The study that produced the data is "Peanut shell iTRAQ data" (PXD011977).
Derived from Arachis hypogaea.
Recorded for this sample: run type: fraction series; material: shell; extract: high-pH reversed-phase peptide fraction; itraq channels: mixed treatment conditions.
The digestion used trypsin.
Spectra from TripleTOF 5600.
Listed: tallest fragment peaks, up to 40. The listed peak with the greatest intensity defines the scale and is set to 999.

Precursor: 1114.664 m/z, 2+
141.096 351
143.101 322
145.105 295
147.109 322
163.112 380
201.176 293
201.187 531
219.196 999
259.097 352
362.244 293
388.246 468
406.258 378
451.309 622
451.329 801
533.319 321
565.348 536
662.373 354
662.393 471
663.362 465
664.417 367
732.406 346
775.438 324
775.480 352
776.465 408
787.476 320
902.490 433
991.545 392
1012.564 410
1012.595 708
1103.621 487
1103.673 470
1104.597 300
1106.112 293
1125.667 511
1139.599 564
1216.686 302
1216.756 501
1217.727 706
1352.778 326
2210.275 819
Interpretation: (itraq8)-TQQITNLISNFVNK(itraq8)
Estimated probability: 99%
Alternative assignments: none
Elemental formula: C85[13C]14H166N26[15N]2O29 | Calculated monoisotopic mass: 2227.2786 Da | Matched intensity: 26%
Marked peaks: [(451.31, "y1"), (565.35, "y2"), (1125.67, "y7"), (1103.62, "b7"), (1012.56, "y6"), (406.26, "b1"), (664.42, "y3"), (662.37, "b3"), (1352.78, "y9"), (775.44, "y11-NH3(2+)"), (1106.11, "prec-NH3(2+)")]